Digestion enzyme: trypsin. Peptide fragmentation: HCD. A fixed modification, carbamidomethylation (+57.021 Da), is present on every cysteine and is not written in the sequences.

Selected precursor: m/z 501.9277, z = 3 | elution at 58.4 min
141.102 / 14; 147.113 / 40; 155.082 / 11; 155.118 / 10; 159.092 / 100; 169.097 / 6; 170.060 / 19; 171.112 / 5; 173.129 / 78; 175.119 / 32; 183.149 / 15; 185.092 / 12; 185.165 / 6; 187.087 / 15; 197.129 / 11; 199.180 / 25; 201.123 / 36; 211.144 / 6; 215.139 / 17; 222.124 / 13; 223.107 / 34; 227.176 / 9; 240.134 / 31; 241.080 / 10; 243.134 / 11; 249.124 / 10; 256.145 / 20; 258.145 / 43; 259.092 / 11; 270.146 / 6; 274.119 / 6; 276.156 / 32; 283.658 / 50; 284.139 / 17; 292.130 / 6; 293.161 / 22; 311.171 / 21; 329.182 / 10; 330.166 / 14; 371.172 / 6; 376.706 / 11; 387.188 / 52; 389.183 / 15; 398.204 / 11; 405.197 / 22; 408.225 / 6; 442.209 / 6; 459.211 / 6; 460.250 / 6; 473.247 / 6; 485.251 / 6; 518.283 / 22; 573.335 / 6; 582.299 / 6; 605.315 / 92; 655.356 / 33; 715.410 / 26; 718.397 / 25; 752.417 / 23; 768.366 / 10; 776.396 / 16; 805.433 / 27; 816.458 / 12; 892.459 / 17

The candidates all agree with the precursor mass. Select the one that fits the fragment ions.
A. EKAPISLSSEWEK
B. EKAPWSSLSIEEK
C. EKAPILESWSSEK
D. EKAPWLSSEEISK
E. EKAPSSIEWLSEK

The peptide is EKAPWSSLSIEEK (B). Match counts for b and y ions: 4 for A, 10 for B, 4 for C, 5 for D and 4 for E.

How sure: firm, 99%
Ions assigned:
- 147.113: y1
- 276.156: y2
- 405.197: y3
- 518.283: y4
- 605.315: y5
- 718.397: y6
- 805.433: y7
- 892.459: y8
- 258.145: b2
- 329.182: b3
- 387.188: y3-H2O
- 240.134: b2-H2O
- 311.171: b3-H2O
- 408.225: b4-H2O
- 768.366: b7-H2O
- 141.102: AP-CO internal
- 169.097: AP internal
- 173.129: SL-CO internal
- 201.123: SL internal
- 215.139: IE-CO internal
- 241.080: EE-H2O internal
- 243.134: IE internal
- 256.145: PW-CO internal
- 259.092: EE internal
- 274.119: WS internal
- 284.139: PW internal
- 330.166: SIE internal
- 371.172: PWS internal
- 442.209: APWS internal
- 459.211: SIEE internal
- 159.092: Imm-W